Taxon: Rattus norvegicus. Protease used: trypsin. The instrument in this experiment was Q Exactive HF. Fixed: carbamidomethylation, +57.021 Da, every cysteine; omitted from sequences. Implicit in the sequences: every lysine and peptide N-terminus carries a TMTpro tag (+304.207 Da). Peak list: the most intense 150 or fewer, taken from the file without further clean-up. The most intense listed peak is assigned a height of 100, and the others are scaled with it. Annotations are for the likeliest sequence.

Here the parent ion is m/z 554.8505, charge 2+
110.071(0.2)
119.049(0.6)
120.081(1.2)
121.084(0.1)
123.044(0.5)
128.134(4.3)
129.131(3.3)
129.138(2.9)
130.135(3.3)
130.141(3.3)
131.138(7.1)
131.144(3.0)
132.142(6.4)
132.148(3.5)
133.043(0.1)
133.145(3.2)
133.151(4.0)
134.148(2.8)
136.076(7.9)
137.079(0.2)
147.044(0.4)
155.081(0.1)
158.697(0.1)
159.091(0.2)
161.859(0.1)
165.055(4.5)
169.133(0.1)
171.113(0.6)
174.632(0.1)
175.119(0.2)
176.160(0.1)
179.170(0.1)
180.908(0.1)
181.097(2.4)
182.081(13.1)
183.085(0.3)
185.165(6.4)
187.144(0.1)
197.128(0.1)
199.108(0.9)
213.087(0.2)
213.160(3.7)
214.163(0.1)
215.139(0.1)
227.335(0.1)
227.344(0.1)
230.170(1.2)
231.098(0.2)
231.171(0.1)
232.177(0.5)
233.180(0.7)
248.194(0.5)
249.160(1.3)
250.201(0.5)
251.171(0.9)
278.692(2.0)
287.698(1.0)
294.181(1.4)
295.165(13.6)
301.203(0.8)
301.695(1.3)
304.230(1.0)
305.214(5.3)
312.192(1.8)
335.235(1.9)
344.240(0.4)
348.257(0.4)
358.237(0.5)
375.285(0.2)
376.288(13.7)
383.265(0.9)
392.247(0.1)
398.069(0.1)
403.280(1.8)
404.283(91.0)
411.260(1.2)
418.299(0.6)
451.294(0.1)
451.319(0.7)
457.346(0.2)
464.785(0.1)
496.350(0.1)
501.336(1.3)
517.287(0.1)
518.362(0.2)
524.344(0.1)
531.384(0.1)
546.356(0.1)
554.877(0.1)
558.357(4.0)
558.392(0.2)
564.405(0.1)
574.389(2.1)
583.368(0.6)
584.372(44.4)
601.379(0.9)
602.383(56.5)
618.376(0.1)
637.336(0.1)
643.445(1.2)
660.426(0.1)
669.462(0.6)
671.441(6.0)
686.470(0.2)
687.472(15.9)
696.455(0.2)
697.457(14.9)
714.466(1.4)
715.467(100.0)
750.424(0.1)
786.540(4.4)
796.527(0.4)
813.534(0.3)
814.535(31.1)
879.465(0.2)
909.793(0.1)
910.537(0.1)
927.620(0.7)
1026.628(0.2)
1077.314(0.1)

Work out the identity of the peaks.
128.134 = reporter, 129.131 = reporter, 129.138 = reporter, 130.135 = reporter, 130.141 = reporter, 131.138 = reporter, 131.144 = reporter, 132.142 = reporter, 132.148 = reporter, 133.145 = reporter, 133.151 = reporter, 134.148 = reporter, 136.076 = imm(Y), 137.079 = imm(Y) isotope, 171.113 = internal-PT-CO, 181.097 = internal-PT-H2O, 182.081 = y1, 183.085 = y1 isotope, 185.165 = internal-LV-CO, 187.144 = internal-TL-CO, 197.128 = internal-TL-H2O, 199.108 = internal-PT, 213.160 = internal-LV, 214.163 = internal-LV isotope, 215.139 = internal-TL, 294.181 = internal-PTL-H2O, 295.165 = y2, 305.214 = cleaved tag, 312.192 = internal-PTL, 376.288 = a1, 404.283 = b1, 411.260 = internal-PTLV, 501.336 = b2, 524.344 = internal-PTLVL, 574.389 = a3, 584.372 = b3-H2O, 602.383 = b3, 687.472 = a4, 697.457 = b4-H2O, 715.467 = b4, 786.540 = a5, 796.527 = b5-H2O, 814.535 = b5, 927.620 = b6

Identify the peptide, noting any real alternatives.
VPTLVLY - 99%

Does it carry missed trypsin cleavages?
There are none.

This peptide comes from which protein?
Protein-tyrosine kinase 2-beta (Ptk2b, P70600), residues 523 to 529.

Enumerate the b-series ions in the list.
b1, b2, b3, b4, b5 and b6.

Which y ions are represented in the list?
y1 and y2.